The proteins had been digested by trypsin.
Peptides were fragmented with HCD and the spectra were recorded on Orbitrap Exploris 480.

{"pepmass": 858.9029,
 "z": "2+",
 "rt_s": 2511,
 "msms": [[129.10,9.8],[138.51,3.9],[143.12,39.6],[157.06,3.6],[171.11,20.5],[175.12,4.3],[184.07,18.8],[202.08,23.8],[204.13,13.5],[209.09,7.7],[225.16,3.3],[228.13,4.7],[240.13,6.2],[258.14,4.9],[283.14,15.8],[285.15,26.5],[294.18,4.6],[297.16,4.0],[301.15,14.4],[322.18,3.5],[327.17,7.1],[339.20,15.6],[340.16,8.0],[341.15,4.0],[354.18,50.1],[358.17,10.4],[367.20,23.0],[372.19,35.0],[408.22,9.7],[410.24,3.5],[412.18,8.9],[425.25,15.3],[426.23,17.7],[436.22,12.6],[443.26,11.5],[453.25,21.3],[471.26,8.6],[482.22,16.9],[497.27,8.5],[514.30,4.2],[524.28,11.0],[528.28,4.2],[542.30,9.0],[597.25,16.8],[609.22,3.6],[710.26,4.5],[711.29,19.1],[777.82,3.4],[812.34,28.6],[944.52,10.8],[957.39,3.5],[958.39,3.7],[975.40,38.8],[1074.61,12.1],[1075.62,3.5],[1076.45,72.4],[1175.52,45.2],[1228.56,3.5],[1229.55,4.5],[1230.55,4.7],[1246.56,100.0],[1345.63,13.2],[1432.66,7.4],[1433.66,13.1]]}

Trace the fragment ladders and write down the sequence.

Charge 2+ and m/z 858.9029 put the neutral mass of the precursor at 1715.791 Da.

y series, read from the C-terminus, beginning at water plus a proton (19.018):
y2 204.13: +185.11 = maybe G + K; order not shown
y3 367.20: +163.07 = Y
y4 482.22: +115.02 = D
y5 597.25: +115.03 = a mass that would fit D
y6 711.29: +114.04 = N
y7 812.34: +101.05 = T
y8 975.40: +163.06 = Y
y9 1076.45: +101.05 = T
y10 1175.52: +99.07 = V
y11 1246.56: +71.04 = A
y12 1345.63: +99.07 = V
y13 1432.66: +87.03 = S
Difference between MH+ and the last y ion: 284.14 = maybe F + H; order not shown

b ions: N-terminus first, starting mass one proton (1.007):
b2 171.11: +170.10 = maybe A + V, or G + L/I; order not shown
b3 285.15: +114.04 = N
b4 372.19: +87.04 = S
b5 471.26: +99.07 = V
b6 542.30: +71.04 = A

Together the steps give [170.10]NSVAVTYTN[115.03]DY[185.11], with each open stretch written as its mass.

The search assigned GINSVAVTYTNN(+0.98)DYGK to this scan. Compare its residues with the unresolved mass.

GI accounts for the 170.10 gap (calc. 170.106).
N(+0.98) accounts for the 115.03 gap (calc. 115.027).
GK accounts for the 185.11 gap (calc. 185.116).
Its calculated mass is 1715.800 Da, and the precursor gives 1715.791.

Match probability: 0.98
Fragment assignments:
| m/z | ion |
|---|---|
| 129.10 | y1-H2O |
| 143.12 | a2 |
| 171.11 | b2 |
| 184.07 | internal-NS-H2O |
| 202.08 | internal-NS |
| 204.13 | y2 |
| 228.13 | internal-IN |
| 240.13 | internal-SVA-H2O |
| 258.14 | internal-SVA |
| 283.14 | internal-NSV-H2O |
| 285.15 | b3 |
| 301.15 | internal-NSV |
| 354.18 | b4-H2O |
| 367.20 | y3 |
| 372.19 | b4 |
| 443.26 | a5 |
| 453.25 | b5-H2O |
| 471.26 | b5 |
| 482.22 | y4 |
| 514.30 | a6 |
| 524.28 | b6-H2O |
| 542.30 | b6 |
| 597.25 | y5 |
| 711.29 | y6 |
| 812.34 | y7 |
| 957.39 | y8-H2O |
| 958.39 | y8-NH3 |
| 975.40 | y8 |
| 1076.45 | y9 |
| 1175.52 | y10 |
| 1228.56 | y11-H2O |
| 1229.55 | y11-H2O M+1 |
| 1230.55 | y11-H2O M+2 |
| 1246.56 | y11 |
| 1345.63 | y12 |
| 1432.66 | y13 |